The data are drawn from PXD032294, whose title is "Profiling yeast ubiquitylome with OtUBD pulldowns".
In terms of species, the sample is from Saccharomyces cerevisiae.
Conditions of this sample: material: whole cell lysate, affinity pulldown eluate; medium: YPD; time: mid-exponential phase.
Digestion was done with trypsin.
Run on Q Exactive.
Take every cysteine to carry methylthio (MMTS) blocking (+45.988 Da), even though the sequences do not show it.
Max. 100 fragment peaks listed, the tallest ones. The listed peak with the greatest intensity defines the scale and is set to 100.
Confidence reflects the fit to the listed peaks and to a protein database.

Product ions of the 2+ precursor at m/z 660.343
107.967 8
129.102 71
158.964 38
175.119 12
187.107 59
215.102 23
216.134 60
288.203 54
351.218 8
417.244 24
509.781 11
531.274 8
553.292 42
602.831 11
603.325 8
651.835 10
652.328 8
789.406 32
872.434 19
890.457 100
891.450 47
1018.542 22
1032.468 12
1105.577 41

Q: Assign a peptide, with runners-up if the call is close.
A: DVSKTEKDEIR
Confidence: high, 99%

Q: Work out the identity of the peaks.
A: 175.119: y1, 187.107: a2, 215.102: b2, 216.134: internal SK, 288.203: y2, 417.244: y3, 509.781: y8++, 531.274: b5, 553.292: y9++, 602.831: y10++, 651.835: prec-NH3++, 789.406: y6, 872.434: y7-H2O, 890.457: y7, 1018.542: y8, 1032.468: b9, 1105.577: y9